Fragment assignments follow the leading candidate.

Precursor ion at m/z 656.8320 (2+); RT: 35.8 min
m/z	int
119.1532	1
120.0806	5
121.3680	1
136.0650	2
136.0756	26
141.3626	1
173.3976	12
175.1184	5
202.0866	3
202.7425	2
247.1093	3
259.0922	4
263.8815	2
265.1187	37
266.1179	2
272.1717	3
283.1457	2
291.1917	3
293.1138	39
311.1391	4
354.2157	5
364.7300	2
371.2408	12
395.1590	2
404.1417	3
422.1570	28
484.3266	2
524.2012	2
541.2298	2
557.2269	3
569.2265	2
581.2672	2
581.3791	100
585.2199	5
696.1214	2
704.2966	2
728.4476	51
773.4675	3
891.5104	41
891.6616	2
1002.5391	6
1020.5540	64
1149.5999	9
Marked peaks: y1 at 175.1184; y3 at 371.2408; y4 at 484.3266; y5 at 581.3791; y5++ at 291.1917; y6 at 728.4476; y6++ at 364.7300; y7 at 891.5104; y8 at 1020.5540; y9 at 1149.5999; b2 at 293.1138; b3 at 422.1570; b4 at 585.2199; y3-NH3 at 354.2157; y8-H2O at 1002.5391; b3-H2O at 404.1417; a2 at 265.1187; a4 at 557.2269; EE internal at 259.0922; YF-CO internal at 283.1457; YF internal at 311.1391; EEYF internal at 569.2265; F immonium at 120.0806; Y immonium at 136.0756
Peptide matches:
1) YEEYFPLPVR (prob. 99%)
Calculated mass: 1311.6499 Da | Mass error: -0.4 ppm | Share of listed intensity explained: 90% | Cleavages seen: 8 of 9 | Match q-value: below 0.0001 | Protein match: NAD-specific glutamate dehydrogenase (gdhB, A0A0D8FYP6) | Protein's organism: Ferrimicrobium acidiphilum | Termini: one end was not made by the enzyme | Stretches of unproven order: P8-V9

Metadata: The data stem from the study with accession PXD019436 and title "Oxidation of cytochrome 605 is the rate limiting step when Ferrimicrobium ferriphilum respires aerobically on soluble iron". The sample was sourced from Ferrimicrobium acidiphilum DSM 19497. Protease: trypsin. Acquired on Orbitrap Fusion with HCD.